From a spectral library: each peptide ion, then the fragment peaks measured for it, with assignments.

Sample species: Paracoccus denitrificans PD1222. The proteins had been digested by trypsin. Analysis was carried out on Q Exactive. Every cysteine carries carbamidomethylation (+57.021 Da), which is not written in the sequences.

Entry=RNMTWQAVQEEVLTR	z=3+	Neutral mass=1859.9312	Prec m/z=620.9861
M/Z  norm. int.  ion
129.102  21.06
130.066  20.07
136.076  100.00
143.118  7.92
147.113  6.35
159.092  35.06  W immonium
170.060  5.34
171.113  6.45
175.120  38.01  y1
187.071  14.18
187.144  13.16
197.129  5.42
199.073  5.52
201.123  7.82
204.134  17.96
211.144  5.30
215.140  5.58
228.134  5.58
232.141  5.55
242.151  16.20
244.166  17.87
249.160  43.53
258.109  7.48
263.070  5.94
275.171  6.62
277.155  17.93
288.203  55.71
294.183  5.37
300.156  7.62
345.164  5.26  b5^2
376.219  5.83
389.252  7.93  y3
394.166  15.83
484.324  39.23
488.318  7.28  y4
490.260  7.56
503.240  20.08  b4
576.303  16.25
602.333  6.29
613.369  6.35
617.365  18.74  y5
689.364  16.44
693.367  28.74
700.404  33.15
727.432  8.03
746.415  24.15  y6
786.338  15.11
817.376  7.48  b6
818.401  6.39
857.436  7.78  y7-NH3
860.417  7.29  a7
863.468  29.44
874.467  41.41  y7
875.447  16.44
884.486  5.45
885.409  30.88
888.414  30.40  b7
952.447  28.17
963.512  18.69
973.541  8.25  y8
976.543  7.40
984.542  5.78
987.477  16.15  b8
1044.559  6.58  y9
Confidence in the match: 99%

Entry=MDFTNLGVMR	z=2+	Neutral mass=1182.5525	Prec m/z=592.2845
M/Z  norm. int.  ion
84.045  11.19
84.082  10.13
86.097  50.59  L/I immonium
97.154  4.93
101.072  2.91
102.055  8.59
104.053  58.74  M immonium
110.072  19.81
112.087  3.31  R-NH3 immonium
115.087  2.84
120.081  100.00  F immonium
127.087  3.16
129.103  14.61
130.066  10.27
136.076  8.84
147.113  4.56
155.082  14.92
159.077  3.46
159.092  3.09
171.113  3.69  int. LG
173.092  3.37
174.059  3.91
175.119  19.54  y1
183.112  2.89
201.069  13.45
201.087  7.23
201.124  8.44
202.054  2.60
219.081  14.64  a2
221.129  3.02  int. FT-CO
224.104  3.07
227.350  5.09
229.118  4.32
235.120  8.08
239.095  4.17
242.114  6.70
244.166  3.34
247.075  35.57  b2
249.124  3.47  int. FT
251.103  2.68
261.157  3.35
277.120  2.76
279.098  2.50
285.011  4.36
299.063  2.58
306.149  3.70
355.072  18.47
394.144  4.14  b3
403.206  3.25
405.227  3.22  y3
444.717  2.62
460.241  2.50  y8-H2O^2
462.251  35.62  y4
463.248  3.08
566.266  3.84
575.332  12.21  y5
659.374  3.38
689.383  22.79  y6
790.427  31.52  y7
806.435  4.54
877.480  2.56
878.484  2.69
937.493  20.03  y8
1052.520  13.95  y9
Confidence in the match: 99%

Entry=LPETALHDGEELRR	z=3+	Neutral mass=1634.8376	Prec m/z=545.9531
M/Z  norm. int.  ion
115.087  64.60
120.081  8.60
129.066  8.23
129.103  16.25
130.087  13.75
131.082  8.97
136.076  27.00
143.082  91.89
147.113  24.38
159.092  12.61
169.098  7.56
169.134  18.47
173.092  12.96
175.119  48.83  y1
183.149  17.92  a2
185.165  16.56
193.098  20.73
197.129  26.66
199.108  47.02
201.087  20.75
211.145  18.49  b2
213.160  10.24
215.139  14.31
217.082  8.34
218.150  15.80
222.656  10.00  y3^2
225.124  8.23
227.103  39.99
245.078  8.22
253.093  8.03
272.124  37.06
327.204  22.34
328.150  11.11  int. PET
333.193  15.34
340.188  8.18  b3
360.106  7.57
380.209  32.54  y6^2
437.723  8.03  y7^2
502.255  12.49
505.261  16.93
506.253  21.45  y8^2
508.259  60.50  y13^3
538.265  10.44
562.792  19.91  y9^2
598.312  28.86  y10^2
640.330  7.86  y11-NH3^2
648.836  100.00  y11^2
690.325  15.81
704.351  19.41  y12-H2O^2
704.852  21.09  y12-NH3^2
705.325  10.09
713.358  85.74  y12^2
759.409  26.93  y6
761.885  49.19  y13^2
764.370  9.40
776.405  8.26
800.387  12.13
814.404  8.28
818.397  9.89
819.410  19.56
878.407  8.52
894.425  11.85
930.433  9.64
948.447  18.62
Confidence in the match: 99%